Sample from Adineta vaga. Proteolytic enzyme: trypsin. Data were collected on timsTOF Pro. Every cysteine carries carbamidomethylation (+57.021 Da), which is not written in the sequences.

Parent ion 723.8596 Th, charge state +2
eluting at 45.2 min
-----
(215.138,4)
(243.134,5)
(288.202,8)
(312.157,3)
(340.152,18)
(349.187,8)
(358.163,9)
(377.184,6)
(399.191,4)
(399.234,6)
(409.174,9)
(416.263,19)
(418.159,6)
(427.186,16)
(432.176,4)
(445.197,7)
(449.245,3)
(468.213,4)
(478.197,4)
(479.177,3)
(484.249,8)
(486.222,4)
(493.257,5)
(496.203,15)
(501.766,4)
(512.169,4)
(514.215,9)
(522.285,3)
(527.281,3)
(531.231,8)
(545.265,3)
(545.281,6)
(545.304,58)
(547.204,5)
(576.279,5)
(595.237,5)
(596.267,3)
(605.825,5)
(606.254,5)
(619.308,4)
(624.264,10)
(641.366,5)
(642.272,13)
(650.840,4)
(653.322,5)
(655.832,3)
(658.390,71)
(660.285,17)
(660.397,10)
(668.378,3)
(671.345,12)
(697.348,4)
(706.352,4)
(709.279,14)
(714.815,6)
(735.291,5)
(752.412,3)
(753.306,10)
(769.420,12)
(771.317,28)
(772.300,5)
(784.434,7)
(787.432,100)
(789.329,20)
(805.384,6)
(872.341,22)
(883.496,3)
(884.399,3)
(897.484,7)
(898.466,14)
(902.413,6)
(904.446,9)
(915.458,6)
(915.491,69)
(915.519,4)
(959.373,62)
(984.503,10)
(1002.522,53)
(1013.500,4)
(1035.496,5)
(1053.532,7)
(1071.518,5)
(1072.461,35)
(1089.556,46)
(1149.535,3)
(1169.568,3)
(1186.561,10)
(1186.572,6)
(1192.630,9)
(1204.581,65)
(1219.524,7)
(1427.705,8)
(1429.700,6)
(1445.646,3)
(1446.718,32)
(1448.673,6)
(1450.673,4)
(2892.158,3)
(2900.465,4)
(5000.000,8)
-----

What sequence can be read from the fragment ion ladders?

Neutral precursor mass: 1445.705 Da, from m/z 723.8596 at charge 2+.

The y ions, taken from the C-terminus, build up from water plus a proton (19.018):
y2 288.202: +269.184 = tentatively L/I + R, order unknown
y3 416.263: +128.061 = Q
y4 545.304: +129.041 = E
y5 658.390: +113.086 = L/I
y6 787.432: +129.042 = E
y7 915.491: +128.059 = Q
y8 1002.522: +87.031 = S
y9 1089.556: +87.034 = S
y10 1204.581: +115.025 = D
Delta mass, final y ion to intact peptide (MH+): 242.13 = tentatively E + L/I, or K + N, order unknown

With a proton (1.007) as the starting point, the b ladder from the N-terminus reads:
b2 243.134: +242.127 = tentatively E + L/I, or K + N, order unknown
b3 358.163: +115.029 = D
b4 445.197: +87.034 = S
b6 660.285: +215.088 = tentatively N + T, or Q + S, order unknown
b7 789.329: +129.044 = E
b8 902.413: +113.084 = L/I

Putting the steps together: <242.127>DSSQELEQ<269.184>. This is not a full sequence. Each L may be isoleucine.

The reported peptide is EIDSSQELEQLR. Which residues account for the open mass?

Gap 242.127 -> EI (242.127)
Gap 269.184 -> LR (269.185)
Peptide mass: 1445.700 Da (calculated).

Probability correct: 0.99
Peak labels: 215.138 is a2, 243.134 is b2, 288.202 is y2, 340.152 is b3-H2O, 358.163 is b3, 399.234 is y3-NH3, 416.263 is y3, 418.159 is internal-DSSQ, 427.186 is b4-H2O, 432.176 is internal-SSQE, 445.197 is b4, 449.245 is y7-H2O^2+, 493.257 is y8-NH3^2+, 501.766 is y8^2+, 514.215 is b5-H2O, 545.281 is y9^2+, 545.304 is y4, 641.366 is y5-NH3, 642.272 is b6-H2O, 658.390 is y5, 660.285 is b6, 769.420 is y6-H2O, 771.317 is b7-H2O, 772.300 is b7-NH3, 787.432 is y6, 789.329 is b7, 884.399 is b8-H2O, 897.484 is y7-H2O, 898.466 is y7-NH3, 902.413 is b8, 915.491 is y7, 984.503 is y8-H2O, 1002.522 is y8, 1089.556 is y9, 1186.572 is y10-H2O, 1204.581 is y10, 1446.718 is prec